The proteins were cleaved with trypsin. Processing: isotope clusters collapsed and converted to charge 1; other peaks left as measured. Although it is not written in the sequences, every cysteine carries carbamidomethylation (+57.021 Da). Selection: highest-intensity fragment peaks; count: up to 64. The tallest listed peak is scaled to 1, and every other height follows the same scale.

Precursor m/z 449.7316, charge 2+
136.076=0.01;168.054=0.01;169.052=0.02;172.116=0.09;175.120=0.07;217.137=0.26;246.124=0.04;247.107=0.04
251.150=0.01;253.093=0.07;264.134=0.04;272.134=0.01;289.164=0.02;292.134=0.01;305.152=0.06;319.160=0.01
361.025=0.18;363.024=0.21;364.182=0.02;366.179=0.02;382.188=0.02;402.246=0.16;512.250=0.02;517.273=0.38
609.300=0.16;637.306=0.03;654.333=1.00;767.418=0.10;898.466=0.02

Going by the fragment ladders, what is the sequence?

The precursor at m/z 449.7316, charge 2+, has a neutral mass of 897.449 Da.

Here is the y series, read from the C-terminus and starting from water plus a proton (19.018):
y1 175.120: +156.102 = R
y2 289.164: +114.044 = N
y3 402.246: +113.082 = L/I
y4 517.273: +115.027 = D
y5 654.333: +137.060 = H
y6 767.418: +113.085 = L/I
From the final y ion to the whole peptide (MH+): 131.04 = M

The matched sequence, MIHDINR, has a theoretical mass of 897.449 Da. The ladders do not distinguish L from I.

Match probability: 95%
Fragment matches:
- y1, 175.120
- a2, 217.137
- internal IH, 251.150
- internal HD, 253.093
- y2-NH3, 272.134
- y2, 289.164
- y5-NH3++, 319.160
- b3-H2O, 364.182
- internal IHD, 366.179
- b3, 382.188
- y3, 402.246
- y4, 517.273
- y5-NH3, 637.306
- y5, 654.333
- y6, 767.418